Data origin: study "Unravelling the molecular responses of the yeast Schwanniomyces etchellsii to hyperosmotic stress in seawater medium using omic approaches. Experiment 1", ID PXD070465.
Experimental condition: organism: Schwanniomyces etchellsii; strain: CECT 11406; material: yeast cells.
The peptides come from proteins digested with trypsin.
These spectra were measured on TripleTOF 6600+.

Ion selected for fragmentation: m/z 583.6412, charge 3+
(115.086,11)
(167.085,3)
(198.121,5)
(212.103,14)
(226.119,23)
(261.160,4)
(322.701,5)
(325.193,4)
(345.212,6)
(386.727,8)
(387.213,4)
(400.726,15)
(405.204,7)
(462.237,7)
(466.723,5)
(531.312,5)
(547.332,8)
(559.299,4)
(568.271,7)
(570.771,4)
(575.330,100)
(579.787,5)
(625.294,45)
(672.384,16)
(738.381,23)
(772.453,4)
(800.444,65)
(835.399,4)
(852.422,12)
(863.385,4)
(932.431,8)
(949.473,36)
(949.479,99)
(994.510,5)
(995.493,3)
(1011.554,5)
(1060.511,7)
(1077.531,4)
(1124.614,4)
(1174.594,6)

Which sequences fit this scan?
FRGTIPQPNIGYGSNK (0.99)

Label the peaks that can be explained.
212.103 -> int(PN), 226.119 -> int(PQ), 261.160 -> y2, 400.726 -> b7++, 405.204 -> y4, 466.723 -> y9-NH3++, 547.332 -> a5, 568.271 -> y5, 575.330 -> b5, 625.294 -> y6, 672.384 -> b6, 738.381 -> y7, 800.444 -> b7, 835.399 -> y8-NH3, 852.422 -> y8, 949.473 -> y9, 994.510 -> b9-NH3, 1011.554 -> b9, 1060.511 -> y10-NH3, 1077.531 -> y10, 1124.614 -> b10, 1174.594 -> y11

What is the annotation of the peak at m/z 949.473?
The peak at m/z 949.473 belongs to y9, i.e. the last 9 residues (PNIGYGSNK), charge 1+.